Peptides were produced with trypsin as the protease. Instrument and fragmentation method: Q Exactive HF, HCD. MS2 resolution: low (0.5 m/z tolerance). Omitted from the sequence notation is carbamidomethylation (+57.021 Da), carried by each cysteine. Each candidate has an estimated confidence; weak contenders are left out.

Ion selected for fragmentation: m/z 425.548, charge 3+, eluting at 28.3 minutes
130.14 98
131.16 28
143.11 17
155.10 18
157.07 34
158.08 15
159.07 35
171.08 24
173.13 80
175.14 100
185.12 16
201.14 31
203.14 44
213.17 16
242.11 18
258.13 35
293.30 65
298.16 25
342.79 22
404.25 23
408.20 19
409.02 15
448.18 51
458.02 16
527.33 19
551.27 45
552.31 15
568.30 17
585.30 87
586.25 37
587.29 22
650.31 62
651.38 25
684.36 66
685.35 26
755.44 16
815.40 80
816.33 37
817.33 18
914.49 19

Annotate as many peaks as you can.
157.07 y1-18, 175.14 y1, 185.12 b2-18, 203.14 b2, 293.30 y4^2+, 342.79 y5^2+, 408.20 y6^2+, 448.18 y3, 458.02 y7^2+, 568.30 y4-17, 585.30 y4, 586.25 y4 iso1, 684.36 y5, 685.35 y5 iso1, 815.40 y6, 816.33 y6 iso1, 914.49 y7

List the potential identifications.
TTSAVMVHCLR, 99%

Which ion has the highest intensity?
The peak at m/z 175.14 comes from y1, that is, the last residue (R), charge 1+.